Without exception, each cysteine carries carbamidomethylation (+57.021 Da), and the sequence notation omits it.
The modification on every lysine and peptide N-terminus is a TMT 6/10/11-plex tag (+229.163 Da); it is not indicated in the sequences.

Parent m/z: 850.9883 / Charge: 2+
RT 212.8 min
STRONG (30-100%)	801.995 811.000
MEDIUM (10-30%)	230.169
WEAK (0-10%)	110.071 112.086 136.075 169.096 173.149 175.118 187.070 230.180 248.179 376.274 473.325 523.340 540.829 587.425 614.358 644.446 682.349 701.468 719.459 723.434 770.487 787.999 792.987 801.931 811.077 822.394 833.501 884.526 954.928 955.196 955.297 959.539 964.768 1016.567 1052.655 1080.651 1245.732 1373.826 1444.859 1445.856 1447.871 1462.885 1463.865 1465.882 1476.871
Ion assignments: 801.995: p-H3PO4++, 230.169: cleaved tag, 376.274: y1, 523.340: y2, 770.487: b4-H3PO4, 587.425: b1, 833.501: y6, 1016.567: y9-H3PO4, 719.459: y4, 644.446: b2, 959.539: y8-H3PO4, 701.468: b3, 540.829: b8-H3PO4++, 614.358: b9-H3PO4++, 1080.651: b8-H3PO4, 884.526: b6-H3PO4
Interpretation: KGGS[Phospho]GGPVFK [99%]
Modifications: phosphorylation on S4; Molecular formula: C66[13C]12H129N15[15N]3O21P; Cleavages seen: 7 of 9; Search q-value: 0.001; Precursor neutral mass: 1699.962 Da

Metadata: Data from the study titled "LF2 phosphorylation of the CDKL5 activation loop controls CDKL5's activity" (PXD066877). The biological source of the sample is Chlamydomonas reinhardtii. Recorded for this sample: method: TMT 6-plex, Q Exactive Plus. Digestion was done with trypsin. Method used for fragmentation: HCD.